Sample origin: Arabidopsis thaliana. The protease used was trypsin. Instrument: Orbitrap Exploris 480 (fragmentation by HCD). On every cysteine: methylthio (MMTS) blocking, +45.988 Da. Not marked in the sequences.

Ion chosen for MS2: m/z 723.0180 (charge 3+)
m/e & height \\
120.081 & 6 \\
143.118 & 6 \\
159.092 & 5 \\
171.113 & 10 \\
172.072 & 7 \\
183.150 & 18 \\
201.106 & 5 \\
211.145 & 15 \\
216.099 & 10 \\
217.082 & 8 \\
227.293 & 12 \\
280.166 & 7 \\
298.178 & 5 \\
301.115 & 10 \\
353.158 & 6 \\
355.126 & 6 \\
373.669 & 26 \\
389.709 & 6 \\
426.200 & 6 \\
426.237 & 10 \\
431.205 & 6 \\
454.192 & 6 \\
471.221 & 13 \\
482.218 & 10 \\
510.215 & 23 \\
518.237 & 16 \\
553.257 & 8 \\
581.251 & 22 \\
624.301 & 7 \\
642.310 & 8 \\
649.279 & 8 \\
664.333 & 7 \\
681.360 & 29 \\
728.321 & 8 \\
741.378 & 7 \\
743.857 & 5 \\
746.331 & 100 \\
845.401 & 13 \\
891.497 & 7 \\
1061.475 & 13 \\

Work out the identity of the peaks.
y4 (431.205); y5 +S (518.237); y6 +M (649.279); y7 +P (746.331); y7^2+ (373.669); y8 +V (845.401); y10 +SE (1061.475); y14^2+ (743.857); b2 +VA (171.113); b5 +NGE (471.221); b7 +PL (681.360); b9 +PL (891.497); y7-H2O (728.321); b5-NH3 (454.192); b7-NH3 (664.333); a2 (143.118); int. NG (172.072); int. PL-CO (183.150); int. PL (211.145); int. SQ (216.099); int. SE (217.082); int. PLS-H2O (280.166); int. PLS (298.178); int. NGE (301.115); int. SGHA (353.158); int. PLSQ (426.237); int. PMSGH (510.215); int. PMSGHA (581.251); int. PLSQSE (642.310); imm F (120.081)

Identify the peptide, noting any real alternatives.
VANGEPLPLSQSEVPMSGHAF
Confidence in the match: 99%

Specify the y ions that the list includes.
y4, y5, y6, y7, y8, y10 and y14.